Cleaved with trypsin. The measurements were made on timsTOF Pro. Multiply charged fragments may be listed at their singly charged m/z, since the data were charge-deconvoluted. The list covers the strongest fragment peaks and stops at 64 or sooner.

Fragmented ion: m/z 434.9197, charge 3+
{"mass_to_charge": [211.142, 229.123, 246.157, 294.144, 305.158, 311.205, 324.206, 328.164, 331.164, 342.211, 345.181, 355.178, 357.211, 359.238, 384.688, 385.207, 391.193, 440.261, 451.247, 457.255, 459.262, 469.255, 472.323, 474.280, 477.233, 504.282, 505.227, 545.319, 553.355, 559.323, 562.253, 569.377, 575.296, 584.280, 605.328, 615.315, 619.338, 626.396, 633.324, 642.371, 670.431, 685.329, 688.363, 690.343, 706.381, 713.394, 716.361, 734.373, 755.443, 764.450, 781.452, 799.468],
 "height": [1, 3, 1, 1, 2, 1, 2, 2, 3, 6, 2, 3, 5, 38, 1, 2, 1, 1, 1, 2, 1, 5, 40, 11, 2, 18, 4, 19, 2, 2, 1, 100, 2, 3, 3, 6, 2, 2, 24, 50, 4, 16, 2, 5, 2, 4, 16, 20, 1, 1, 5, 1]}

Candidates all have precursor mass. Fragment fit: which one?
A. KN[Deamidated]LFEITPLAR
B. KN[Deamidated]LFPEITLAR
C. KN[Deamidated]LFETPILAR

C = KN[Deamidated]LFETPILAR. Tally of matched b and y ions: 7 for A, 5 for B and 10 for C.

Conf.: 98%
Assignments:
* 246.157 = y2
* 342.211 = y3-NH3
* 357.211 = b3
* 359.238 = y3
* 472.323 = y4
* 504.282 = b4
* 505.227 = int. N[Deamidated]LFE
* 569.377 = y5
* 605.328 = a5
* 615.315 = b5-H2O
* 633.324 = b5
* 670.431 = y6
* 706.381 = a6
* 716.361 = b6-H2O
* 734.373 = b6
* 781.452 = y7-H2O
* 799.468 = y7